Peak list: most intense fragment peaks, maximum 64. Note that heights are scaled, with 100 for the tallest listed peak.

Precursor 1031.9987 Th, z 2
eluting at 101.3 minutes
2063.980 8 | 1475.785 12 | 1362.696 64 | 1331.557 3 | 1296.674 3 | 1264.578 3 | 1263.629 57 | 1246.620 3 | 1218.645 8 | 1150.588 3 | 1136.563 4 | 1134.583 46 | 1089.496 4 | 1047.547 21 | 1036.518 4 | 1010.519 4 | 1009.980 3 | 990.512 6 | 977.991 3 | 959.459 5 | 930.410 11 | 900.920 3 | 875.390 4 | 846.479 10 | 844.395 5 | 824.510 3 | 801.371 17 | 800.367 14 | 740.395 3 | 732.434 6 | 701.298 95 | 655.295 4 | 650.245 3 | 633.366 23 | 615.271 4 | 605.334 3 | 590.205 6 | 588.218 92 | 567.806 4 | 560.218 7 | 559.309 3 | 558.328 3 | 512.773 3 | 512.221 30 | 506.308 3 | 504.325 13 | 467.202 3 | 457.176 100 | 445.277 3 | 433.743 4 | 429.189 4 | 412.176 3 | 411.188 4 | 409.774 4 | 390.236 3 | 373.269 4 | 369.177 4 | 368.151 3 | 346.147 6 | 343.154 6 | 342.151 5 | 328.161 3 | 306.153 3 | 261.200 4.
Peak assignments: 328.161 [internal NNV], 342.151 [b3], 346.147 [internal MVD], 457.176 [b4], 504.325 [y4], 567.806 [y10^2+], 588.218 [b5], 633.366 [y5], 701.298 [b6], 732.434 [y6], 800.367 [b7], 846.479 [y7], 1047.547 [y9], 1134.583 [y10], 1246.620 [y11-NH3], 1263.629 [y11], 1331.557 [b12], 1362.696 [y12], 1475.785 [y13]
Top hit: (-17.03)-QMVDMLVESSNNVEMILK - 99%
Formula: C87H147N21O30S3
Theoretical neutral mass: 2061.9785 Da
Bond coverage: 11 of 17
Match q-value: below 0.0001
Protein's organism: Homo sapiens
Measured neutral mass: 2061.983 Da

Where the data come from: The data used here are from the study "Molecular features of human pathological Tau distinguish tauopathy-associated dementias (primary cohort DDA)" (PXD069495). Source species: Homo sapiens. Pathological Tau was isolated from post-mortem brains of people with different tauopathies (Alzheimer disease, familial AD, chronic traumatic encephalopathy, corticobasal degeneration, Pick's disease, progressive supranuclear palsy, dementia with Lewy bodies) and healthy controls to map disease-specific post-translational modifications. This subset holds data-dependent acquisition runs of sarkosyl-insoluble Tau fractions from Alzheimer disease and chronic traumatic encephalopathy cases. Experimental condition: material: cerebral cortex; clinical group: Alzheimer disease; extract: sarkosyl-insoluble fraction. The protein sample was treated with trypsin for digestion. Spectrometer: timsTOF Pro.